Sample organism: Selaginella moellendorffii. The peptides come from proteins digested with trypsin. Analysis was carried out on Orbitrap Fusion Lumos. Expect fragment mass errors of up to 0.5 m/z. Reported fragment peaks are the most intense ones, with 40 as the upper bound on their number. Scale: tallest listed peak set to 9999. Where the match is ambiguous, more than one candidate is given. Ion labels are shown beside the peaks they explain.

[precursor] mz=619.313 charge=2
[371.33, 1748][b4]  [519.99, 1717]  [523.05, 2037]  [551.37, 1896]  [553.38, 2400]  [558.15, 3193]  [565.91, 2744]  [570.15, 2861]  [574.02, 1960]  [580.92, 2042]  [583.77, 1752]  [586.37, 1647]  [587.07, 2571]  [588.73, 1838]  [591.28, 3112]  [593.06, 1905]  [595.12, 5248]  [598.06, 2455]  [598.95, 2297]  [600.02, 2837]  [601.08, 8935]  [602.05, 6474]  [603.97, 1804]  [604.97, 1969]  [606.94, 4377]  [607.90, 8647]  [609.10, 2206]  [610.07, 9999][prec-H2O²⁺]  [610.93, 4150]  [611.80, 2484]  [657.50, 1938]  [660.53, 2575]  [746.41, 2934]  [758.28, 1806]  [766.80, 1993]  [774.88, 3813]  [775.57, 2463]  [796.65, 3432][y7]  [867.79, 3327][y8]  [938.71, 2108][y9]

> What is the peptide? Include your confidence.
- AEVAAGTDYGKR (very high)

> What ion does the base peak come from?
At m/z 610.07 the ion is prec-H2O²⁺, which denotes the whole peptide after loss of water.

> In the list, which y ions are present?
y7, y8 and y9.

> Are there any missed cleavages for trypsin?
Number missed: 1, directly after K11.

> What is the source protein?
adenylate kinase (SELMODRAFT_270406, D8QYR9), residues 110 to 121.